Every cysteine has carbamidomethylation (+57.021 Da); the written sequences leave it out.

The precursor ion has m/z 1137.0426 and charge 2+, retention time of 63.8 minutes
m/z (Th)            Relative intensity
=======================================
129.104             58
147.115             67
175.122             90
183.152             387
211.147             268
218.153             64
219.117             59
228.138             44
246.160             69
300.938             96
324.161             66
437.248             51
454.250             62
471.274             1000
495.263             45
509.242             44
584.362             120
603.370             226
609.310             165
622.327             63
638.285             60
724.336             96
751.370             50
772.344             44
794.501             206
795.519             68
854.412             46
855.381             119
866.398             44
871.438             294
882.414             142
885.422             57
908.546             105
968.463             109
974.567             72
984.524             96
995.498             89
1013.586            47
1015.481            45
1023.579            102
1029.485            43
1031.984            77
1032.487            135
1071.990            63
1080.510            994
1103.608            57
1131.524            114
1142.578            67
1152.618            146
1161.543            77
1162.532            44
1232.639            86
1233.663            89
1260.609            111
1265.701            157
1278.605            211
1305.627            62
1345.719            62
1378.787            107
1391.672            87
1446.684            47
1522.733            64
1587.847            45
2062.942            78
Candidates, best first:
- LPPEGQEMIFYLMDNGGYAK - 0.90
Mods: none
Elemental formula: C103H153N23O31S2
Mass error: +7.1 ppm
Explained intensity: 50%
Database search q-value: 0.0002
From protein: Putative transcriptional regulator (NifA/NtrC family), LevR (BTBSAS_40058, A0A1D2KTN0)
Location: 227-246
Neutral mass: 2272.071 Da
Peak assignments:
y1: 147.115
y2: 218.153
y5: 495.263
y6: 609.310
y7: 724.336
y8: 855.381
y9: 968.463
y10: 1131.524
y11: 1278.605
y12: 1391.672
y13: 1522.733
y18: 2062.942
y18^2: 1031.984
y19^2: 1080.510
b2: 211.147
b4: 437.248
b6: 622.327
b7: 751.370
b8: 882.414
b9: 995.498
b10: 1142.578
b11: 1305.627
y1-18: 129.104
y11-18: 1260.609
y19-17^2: 1071.990
a2: 183.152
internal PPE: 324.161
internal PPEGQ: 509.242
internal PPEGQE: 638.285
y18^2 M+1: 1032.487

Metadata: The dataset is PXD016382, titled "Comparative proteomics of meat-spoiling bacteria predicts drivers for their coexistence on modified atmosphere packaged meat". The sample: material: bacterial cells; medium: meat simulation medium; time: exponential growth phase. Protease for the digest: trypsin. Instrument: Q Exactive HF-X; fragmentation: HCD.